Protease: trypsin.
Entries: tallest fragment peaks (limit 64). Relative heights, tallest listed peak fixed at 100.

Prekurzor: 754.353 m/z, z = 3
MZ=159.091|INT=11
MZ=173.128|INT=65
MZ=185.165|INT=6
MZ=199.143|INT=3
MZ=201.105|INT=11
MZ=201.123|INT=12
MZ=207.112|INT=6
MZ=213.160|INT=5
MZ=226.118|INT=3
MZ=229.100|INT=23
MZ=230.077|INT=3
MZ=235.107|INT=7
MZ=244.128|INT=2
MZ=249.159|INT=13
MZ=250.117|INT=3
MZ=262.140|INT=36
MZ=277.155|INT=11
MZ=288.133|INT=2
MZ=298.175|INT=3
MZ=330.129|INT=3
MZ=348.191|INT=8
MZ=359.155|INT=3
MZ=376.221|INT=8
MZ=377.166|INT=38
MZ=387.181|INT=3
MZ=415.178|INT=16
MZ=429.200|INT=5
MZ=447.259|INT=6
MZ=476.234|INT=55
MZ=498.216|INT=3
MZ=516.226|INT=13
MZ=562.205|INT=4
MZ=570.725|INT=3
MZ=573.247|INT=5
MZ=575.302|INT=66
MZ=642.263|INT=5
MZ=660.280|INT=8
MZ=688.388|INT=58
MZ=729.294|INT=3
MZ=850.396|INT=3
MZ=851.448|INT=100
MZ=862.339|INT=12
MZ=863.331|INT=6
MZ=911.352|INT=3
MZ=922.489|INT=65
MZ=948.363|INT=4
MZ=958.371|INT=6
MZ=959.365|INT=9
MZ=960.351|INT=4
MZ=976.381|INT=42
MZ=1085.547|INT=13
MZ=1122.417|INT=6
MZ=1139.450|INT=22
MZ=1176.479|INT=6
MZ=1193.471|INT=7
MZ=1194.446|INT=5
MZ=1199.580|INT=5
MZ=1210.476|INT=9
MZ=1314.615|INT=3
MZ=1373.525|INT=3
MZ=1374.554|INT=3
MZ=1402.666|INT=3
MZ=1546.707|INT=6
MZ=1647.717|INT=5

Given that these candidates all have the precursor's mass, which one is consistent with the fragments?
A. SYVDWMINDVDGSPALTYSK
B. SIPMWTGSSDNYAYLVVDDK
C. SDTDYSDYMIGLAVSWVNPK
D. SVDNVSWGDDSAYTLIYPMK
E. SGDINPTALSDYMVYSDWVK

Selected: B, SIPMWTGSSDNYAYLVVDDK. Matched b and y ions per candidate: 0 for A, 12 for B, 0 for C, 0 for D and 0 for E.

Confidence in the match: 0.99
Peak annotations:
y2: 262.140
y3: 377.166
y4: 476.234
y5: 575.302
y6: 688.388
y7: 851.448
y8: 922.489
y9: 1085.547
y10: 1199.580
y11: 1314.615
b2: 201.123
b3: 298.175
y2-H2O: 244.128
y3-H2O: 359.155
a2: 173.128
int LV-CO: 185.165
int VV: 199.143
int PM-CO: 201.105
int YA-CO: 207.112
int LV: 213.160
int PM: 229.100
int DN: 230.077
int YA: 235.107
int YL-CO: 249.159
int YL: 277.155
int WT: 288.133
int VDD: 330.129
int AYL: 348.191
int YLV: 376.221
int PMW: 415.178
int VVDD: 429.200
int AYLV: 447.259
int PMWT: 516.226
int PMWTG: 573.247
int PMWTGS: 660.280
imm(W): 159.091